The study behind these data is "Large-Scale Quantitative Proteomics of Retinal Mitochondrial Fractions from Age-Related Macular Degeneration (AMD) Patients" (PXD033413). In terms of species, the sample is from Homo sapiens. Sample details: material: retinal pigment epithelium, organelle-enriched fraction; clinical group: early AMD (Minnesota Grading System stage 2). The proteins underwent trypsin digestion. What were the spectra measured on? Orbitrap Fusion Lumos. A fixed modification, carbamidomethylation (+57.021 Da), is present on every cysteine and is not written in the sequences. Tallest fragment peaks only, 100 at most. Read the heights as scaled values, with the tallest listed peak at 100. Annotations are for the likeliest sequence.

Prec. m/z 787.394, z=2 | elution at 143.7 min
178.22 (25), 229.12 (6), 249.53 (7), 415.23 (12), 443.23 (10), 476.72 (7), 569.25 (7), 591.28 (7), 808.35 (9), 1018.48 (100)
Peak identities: y7 808.35; y9 +PI 1018.48; b4 443.23; a4 415.23
Match: (pyro)-QAFLLPICEAAAMR [0.60] / another sequence or form [0.40]